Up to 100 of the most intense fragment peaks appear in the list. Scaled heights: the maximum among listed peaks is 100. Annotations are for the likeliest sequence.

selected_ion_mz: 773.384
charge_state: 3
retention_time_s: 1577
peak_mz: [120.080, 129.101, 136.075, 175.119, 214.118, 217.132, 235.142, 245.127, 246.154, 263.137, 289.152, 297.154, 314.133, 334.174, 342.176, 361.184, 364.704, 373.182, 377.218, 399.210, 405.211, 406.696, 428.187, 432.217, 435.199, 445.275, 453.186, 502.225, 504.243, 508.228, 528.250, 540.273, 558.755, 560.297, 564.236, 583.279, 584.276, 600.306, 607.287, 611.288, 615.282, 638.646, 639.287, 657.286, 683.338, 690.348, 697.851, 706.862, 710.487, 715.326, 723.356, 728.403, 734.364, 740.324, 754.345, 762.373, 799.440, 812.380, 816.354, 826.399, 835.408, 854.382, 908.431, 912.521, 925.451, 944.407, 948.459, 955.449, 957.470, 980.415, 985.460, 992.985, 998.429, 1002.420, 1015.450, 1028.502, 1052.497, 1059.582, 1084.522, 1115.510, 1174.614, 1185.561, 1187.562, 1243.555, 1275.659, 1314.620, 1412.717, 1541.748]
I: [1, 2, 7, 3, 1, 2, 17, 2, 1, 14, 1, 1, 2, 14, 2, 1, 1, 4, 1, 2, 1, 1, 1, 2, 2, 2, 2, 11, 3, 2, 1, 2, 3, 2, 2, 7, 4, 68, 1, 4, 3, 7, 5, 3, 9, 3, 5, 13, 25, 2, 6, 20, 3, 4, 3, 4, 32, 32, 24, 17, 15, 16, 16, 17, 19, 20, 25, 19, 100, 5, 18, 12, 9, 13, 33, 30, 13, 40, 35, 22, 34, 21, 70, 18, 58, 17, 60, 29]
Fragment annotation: 120.080 -> imm. F, 136.075 -> imm. Y, 175.119 -> y1, 235.142 -> a2, 245.127 -> b2-18, 263.137 -> b2, 297.154 -> internal-PAAG, 334.174 -> b3, 361.184 -> y3, 364.704 -> y7(2+), 373.182 -> internal-PFQ, 377.218 -> a4, 405.211 -> b4, 432.217 -> y4, 502.225 -> internal-PFQE, 583.279 -> y6-17, 600.306 -> y6, 639.287 -> internal-PFQEH, 697.851 -> y13-18(2+), 706.862 -> y13(2+), 728.403 -> y7, 762.373 -> y14-18(2+), 799.440 -> y8, 826.399 -> y15-18(2+), 835.408 -> y15(2+), 912.521 -> y9, 948.459 -> y17-18(2+), 957.470 -> y17(2+), 992.985 -> y18(2+), 1028.502 -> y19(2+), 1059.582 -> y10, 1174.614 -> y11, 1275.659 -> y12, 1412.717 -> y13, 1541.748 -> y14
Proposed sequence: YVAAPFQEHTDFLAKPAAGER, probability 99%
Mods: none
Monoisotopic mass: 2317.1491 Da
Explained intensity: 56%
Backbone bonds with an ion: 16 of 20
From protein: Small ribosomal subunit protein uS5 (PPAR00522_LOCUS13820, A0A7S0V6W1)
Location: 240-260

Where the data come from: The sample material stems from Polytomella sp. SAG 198.80. Conditions of this sample: strain: SAG 198.80; material: cells; medium: HAP medium with acetate (1 gC/L); time: exponential growth phase. Proteolysis was carried out with trypsin. Run on Q Exactive HF.